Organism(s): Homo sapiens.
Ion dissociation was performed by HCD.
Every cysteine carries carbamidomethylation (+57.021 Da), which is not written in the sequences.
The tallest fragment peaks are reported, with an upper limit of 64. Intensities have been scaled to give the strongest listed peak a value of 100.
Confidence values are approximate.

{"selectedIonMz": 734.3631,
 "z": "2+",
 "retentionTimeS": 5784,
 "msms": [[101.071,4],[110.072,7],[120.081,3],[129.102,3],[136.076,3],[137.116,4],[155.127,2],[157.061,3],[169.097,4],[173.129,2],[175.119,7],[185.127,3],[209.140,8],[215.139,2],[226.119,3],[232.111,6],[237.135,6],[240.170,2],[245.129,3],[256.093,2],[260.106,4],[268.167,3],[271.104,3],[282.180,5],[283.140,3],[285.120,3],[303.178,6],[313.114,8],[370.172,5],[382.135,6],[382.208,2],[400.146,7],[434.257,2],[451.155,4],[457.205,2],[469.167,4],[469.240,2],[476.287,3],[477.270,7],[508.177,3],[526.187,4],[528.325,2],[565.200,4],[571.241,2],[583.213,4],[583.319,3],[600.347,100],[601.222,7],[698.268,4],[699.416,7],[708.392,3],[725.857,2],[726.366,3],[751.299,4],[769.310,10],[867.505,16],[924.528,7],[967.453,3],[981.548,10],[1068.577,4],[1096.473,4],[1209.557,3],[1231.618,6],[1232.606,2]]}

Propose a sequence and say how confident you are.
[-17.0265]-QSGGSSGGPAVPTVQR - near certain, 99%

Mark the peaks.
immonium Q at 101.071; PA internal at 169.097; y(1) at 175.119; GPA internal at 226.119; b(3) at 256.093; PAV internal at 268.167; GGPA internal at 283.140; a(4) at 285.120; y(2) at 303.178; b(4) at 313.114; b(5)-H2O at 382.135; b(5) at 400.146; y(8)++ at 434.257; b(6)-H2O at 469.167; b(7)-H2O at 526.187; b(8)-H2O at 583.213; y(5)-NH3 at 583.319; y(5) at 600.347; b(8) at 601.222; b(9) at 698.268; y(6) at 699.416; prec-NH3++ at 725.857; b(10)-H2O at 751.299; b(10) at 769.310; y(8) at 867.505; y(9) at 924.528; y(10) at 981.548; y(11) at 1068.577

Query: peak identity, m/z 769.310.
That peak, m/z 769.310, is b(10): the first 10 residues (QSGGSSGGPA), charge 1+.